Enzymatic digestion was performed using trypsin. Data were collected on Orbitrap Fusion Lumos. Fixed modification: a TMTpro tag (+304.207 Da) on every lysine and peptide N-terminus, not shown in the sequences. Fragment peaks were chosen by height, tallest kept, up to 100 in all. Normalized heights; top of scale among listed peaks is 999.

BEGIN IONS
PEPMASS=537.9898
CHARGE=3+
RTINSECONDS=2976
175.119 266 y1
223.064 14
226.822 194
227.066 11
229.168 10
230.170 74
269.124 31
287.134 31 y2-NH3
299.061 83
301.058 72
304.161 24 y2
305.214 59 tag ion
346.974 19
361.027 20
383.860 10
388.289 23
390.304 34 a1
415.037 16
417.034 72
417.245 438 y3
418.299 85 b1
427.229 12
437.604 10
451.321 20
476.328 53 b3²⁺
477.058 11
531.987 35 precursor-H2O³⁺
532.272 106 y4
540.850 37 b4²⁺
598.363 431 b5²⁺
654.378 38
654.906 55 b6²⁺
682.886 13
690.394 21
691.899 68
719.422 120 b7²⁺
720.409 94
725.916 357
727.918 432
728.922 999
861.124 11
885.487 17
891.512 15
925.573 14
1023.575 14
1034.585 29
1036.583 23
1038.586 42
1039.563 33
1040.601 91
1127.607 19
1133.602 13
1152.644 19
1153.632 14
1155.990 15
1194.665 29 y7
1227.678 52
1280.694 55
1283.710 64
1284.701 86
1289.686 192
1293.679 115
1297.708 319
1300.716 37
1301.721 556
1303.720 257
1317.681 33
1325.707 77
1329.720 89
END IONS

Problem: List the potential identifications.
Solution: ITKEDIER
Chance of being right: 99%

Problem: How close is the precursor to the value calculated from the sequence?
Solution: Calculated m/z 537.9902 implies an error of -0.8 ppm.